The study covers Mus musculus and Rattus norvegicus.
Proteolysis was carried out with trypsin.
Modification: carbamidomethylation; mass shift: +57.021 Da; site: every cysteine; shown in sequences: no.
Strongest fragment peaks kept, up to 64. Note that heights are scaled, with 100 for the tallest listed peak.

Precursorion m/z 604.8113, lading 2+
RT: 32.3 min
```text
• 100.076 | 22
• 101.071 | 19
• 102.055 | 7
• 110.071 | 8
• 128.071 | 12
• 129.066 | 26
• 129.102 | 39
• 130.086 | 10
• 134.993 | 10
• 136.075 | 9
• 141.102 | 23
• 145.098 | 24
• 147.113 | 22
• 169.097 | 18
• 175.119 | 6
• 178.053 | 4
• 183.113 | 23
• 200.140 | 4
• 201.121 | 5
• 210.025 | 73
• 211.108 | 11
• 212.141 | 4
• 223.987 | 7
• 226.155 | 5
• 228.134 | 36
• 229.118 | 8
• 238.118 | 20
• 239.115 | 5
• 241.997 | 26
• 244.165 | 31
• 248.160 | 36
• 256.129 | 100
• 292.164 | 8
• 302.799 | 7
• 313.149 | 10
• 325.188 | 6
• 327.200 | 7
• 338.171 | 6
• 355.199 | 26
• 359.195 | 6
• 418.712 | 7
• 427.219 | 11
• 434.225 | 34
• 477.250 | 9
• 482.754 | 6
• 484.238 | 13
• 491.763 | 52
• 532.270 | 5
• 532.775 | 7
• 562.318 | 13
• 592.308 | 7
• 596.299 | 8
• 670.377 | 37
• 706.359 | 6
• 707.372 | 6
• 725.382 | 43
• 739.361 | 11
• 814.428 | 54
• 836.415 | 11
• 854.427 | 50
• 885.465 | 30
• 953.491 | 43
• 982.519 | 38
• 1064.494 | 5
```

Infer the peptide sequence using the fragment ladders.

The precursor ion at m/z 604.8113 carries charge 2+, so its neutral mass is 1207.608 Da.

y ions in order from the C-terminus, measured from water plus a proton (19.018):
y1 147.113: +128.095 = K
y2 248.160: +101.047 = T
y(n) 434.225: +186.065 = possibly W, or A + D, or E + G (order not shown)
y(n) 562.318: +128.093 = K
y(n) 725.382: +163.064 = Y
y(n) 854.427: +129.045 = E
y(n) 953.491: +99.064 = V
The whole peptide (MH+) lies 255.12 above the last y ion, matching a stretch of undetermined residues

b ladder, read from the N-terminal end, beginning with a proton (1.007):
b1 128.071: +127.064 = V with the terminal +27.99
b2 256.129: +128.058 = Q
b3 355.199: +99.070 = V
b4 484.238: +129.039 = E

Result: (fo)-VQVEYK(186.065 Da)TK, incomplete where a mass is shown.

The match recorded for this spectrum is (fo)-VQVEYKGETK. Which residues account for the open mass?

186.065: GE, 186.064 by calculation
Calculated mass 1207.608 Da; observed 1207.608 Da.

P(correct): 90%
Assignments:
b2: 256.129
y7: 854.427
y6: 725.382
y8: 953.491
y1-H2O: 129.102
a2: 228.134
y2: 248.160
y4: 434.225
b3: 355.199
y1: 147.113
a1: 100.076
b2-H2O: 238.118
Imm-Q: 101.071
y5: 562.318
b4: 484.238
b1: 128.071
y7-H2O: 836.415
internal VE-H2O: 211.108
y1-NH3: 130.086
y8++: 477.250
Imm-Y: 136.075
internal YK: 292.164
precursor-NH3++: 596.299
internal VE: 229.118
a3: 327.200
Imm-E: 102.055
y7-H2O++: 418.712
y6-H2O: 707.372
y3-H2O: 359.195
b3-NH3: 338.171
y9-H2O++: 532.270
internal VE-CO: 201.121